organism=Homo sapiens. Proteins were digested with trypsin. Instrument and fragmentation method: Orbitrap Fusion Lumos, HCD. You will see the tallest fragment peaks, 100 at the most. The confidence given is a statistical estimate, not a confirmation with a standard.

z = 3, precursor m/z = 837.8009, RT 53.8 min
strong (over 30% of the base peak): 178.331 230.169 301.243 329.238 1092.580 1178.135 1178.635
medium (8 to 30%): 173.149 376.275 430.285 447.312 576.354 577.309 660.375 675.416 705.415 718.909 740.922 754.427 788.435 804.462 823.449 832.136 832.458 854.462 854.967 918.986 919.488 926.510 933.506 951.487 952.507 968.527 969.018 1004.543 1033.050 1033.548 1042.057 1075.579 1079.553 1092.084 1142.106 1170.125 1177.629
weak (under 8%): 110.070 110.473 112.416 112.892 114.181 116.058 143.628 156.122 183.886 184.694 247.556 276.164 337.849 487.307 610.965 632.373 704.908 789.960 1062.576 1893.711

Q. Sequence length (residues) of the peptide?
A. 16 amino acid residues.

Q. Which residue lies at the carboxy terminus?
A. It is lysine (K).

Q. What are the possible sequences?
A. (+229.16)-VTTEQYQK(+229.16)AAEEVEAK(+229.16) 99%

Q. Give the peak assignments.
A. 230.169: cleaved tag; 301.243: a1; 329.238: b1; 376.275: y1; 430.285: b2; 447.312: y2; 576.354: y3; 660.375: b4; 675.416: y4; 718.909: b8²⁺; 754.427: b9²⁺; 788.435: b5; 804.462: y5; 832.136: parent-NH3³⁺; 854.462: b11²⁺; 854.967: b11²⁺ isotope; 918.986: b12²⁺; 919.488: b12²⁺ isotope; 926.510: y12²⁺; 933.506: y6; 951.487: b6; 968.527: b13²⁺; 1004.543: y7; 1033.050: b14²⁺; 1033.548: b14²⁺ isotope; 1075.579: y8; 1079.553: b7; 1092.084: y15²⁺

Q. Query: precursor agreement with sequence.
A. The error is -1.1 ppm relative to the theoretical m/z of 837.8018.